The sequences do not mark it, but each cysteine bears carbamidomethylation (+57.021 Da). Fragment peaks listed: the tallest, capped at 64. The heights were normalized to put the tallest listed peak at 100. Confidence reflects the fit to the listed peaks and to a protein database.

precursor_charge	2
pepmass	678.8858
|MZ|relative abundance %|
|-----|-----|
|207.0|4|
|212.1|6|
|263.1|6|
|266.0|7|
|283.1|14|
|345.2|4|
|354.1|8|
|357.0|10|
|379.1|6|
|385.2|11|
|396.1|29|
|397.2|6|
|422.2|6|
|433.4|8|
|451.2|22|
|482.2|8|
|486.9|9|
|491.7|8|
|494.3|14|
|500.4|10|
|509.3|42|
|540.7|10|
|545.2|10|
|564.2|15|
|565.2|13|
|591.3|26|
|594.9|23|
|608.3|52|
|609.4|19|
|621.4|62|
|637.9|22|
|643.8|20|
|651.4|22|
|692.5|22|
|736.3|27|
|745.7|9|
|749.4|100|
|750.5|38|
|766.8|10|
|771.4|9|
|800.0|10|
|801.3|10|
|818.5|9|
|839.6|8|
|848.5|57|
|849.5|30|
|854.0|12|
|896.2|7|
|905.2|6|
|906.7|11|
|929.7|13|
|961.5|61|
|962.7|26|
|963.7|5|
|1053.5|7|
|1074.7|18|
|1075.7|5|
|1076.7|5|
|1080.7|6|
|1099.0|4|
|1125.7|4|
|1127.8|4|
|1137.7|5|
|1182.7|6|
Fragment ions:
y3	451.2
y4	564.2
y5	621.4
y6	692.5
y7	749.4
y8	848.5
y9	961.5
y10	1074.7
b2	212.1
b3	283.1
b4	396.1
b5	509.3
b6	608.3
b8	736.3
b10	906.7
b11	1053.5
b12	1182.7
y3-H2O	433.4
y11-H2O	1127.8
b3-NH3	266.0
b4-NH3	379.1
b6-NH3	591.3
b4 M+1	397.2
b6 M+1	609.4
y7 M+1	750.5
y8 M+1	849.5
y9 M+1	962.7
y10 M+1	1075.7
Call: NPAIIVGAGLFER
ID confidence: 0.99
Elemental formula: C62H101N17O17
Mass error: +0.7 ppm
Intensity explained: 67%
Bonds covered: 11 of 12
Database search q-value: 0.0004
Neutral mass: 1355.757 Da

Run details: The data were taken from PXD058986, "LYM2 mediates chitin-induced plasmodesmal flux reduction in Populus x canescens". The sample was obtained from Populus tremula x Populus alba. The sample: strain: INRA 717-1B4; material: leaf; extract: chitin bead affinity pull-down, SDS-PAGE gel slice in-gel tryptic digest. The protein sample was treated with trypsin for digestion. The mass spectrometer used for acquisition was LTQ Orbitrap Velos. Fragment masses are of low resolution, good to about 0.5 m/z.